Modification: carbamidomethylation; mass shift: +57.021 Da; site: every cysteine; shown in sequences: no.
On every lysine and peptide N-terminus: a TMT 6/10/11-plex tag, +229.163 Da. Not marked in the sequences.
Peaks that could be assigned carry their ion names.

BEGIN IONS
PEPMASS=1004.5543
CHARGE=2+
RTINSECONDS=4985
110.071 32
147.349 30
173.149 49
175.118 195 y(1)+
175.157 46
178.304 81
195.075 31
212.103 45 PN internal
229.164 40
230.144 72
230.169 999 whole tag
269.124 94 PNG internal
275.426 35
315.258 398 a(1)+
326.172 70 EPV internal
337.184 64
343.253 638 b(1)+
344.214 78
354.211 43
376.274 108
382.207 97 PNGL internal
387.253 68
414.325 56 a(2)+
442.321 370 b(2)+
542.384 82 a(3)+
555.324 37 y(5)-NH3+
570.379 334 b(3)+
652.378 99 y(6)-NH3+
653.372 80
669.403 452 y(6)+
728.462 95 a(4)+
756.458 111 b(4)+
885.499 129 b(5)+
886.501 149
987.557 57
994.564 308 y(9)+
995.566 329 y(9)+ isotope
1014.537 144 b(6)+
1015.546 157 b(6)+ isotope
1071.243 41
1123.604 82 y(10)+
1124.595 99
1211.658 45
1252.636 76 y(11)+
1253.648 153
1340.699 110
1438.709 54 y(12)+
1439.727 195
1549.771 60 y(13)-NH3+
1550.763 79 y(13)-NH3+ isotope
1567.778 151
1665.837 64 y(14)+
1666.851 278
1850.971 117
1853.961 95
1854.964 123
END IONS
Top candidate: IVQWEEPVEPNGLIR (99%)
PTMs: only the fixed ones
Molecular formula: C89[13C]4H147N22[15N]O26
Matched intensity: 70%
Bond coverage: 8 of 14
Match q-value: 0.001
Measured neutral mass: 2007.094 Da
Cleavage: one end was not made by the enzyme
Stretches of unproven order: P7-E9, P10-I14

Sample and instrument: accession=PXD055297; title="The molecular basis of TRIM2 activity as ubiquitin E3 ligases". Species in the dataset: Homo sapiens and Mus musculus. Recorded for this sample: method: TMT isobaric labelling, high pH reversed-phase fractionation, nanoLC-MS/MS DDA; fraction: fraction 11. Proteolysis: trypsin. Acquired with HCD fragmentation.